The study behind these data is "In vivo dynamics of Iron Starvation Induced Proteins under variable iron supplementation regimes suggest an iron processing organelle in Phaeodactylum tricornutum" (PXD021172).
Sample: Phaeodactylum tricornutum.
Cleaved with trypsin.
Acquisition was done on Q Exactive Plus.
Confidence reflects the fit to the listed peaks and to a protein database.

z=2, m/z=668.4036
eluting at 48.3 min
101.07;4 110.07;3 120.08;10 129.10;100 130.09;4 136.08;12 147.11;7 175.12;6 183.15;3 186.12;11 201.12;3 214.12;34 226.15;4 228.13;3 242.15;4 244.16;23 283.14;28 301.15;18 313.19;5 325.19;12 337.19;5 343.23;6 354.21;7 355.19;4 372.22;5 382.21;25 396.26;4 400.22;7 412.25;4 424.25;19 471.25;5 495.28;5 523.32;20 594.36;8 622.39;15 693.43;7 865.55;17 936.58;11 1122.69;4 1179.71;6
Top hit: [+57.0215]-VGSVAPINVVVPK
Match confidence: fairly confident, 90%
PTMs: carbamidomethylation on the N-terminus; Molecular formula: C61H106N16O17; Calculated mass: 1334.7922 Da; Explained intensity: 83%; Taxon: Phaeodactylum tricornutum; Precursor neutral mass: 1334.793 Da
Ions assigned: a1 = 129.10; y1-NH3 = 130.09; y1 = 147.11; a2 = 186.12; b2 = 214.12; y2-H2O = 226.15; internal IN = 228.13; y2 = 244.16; b3-H2O = 283.14; b3 = 301.15; internal NVV = 313.19; internal PIN = 325.19; y3 = 343.23; internal SVAP = 355.19; a4 = 372.22; b4-H2O = 382.21; b4 = 400.22; internal NVVV = 412.25; internal PINV = 424.25; b5 = 471.25; internal PINVV = 523.32; internal PINVVV = 622.39; y8 = 865.55; y9 = 936.58; y11 = 1122.69; y12 = 1179.71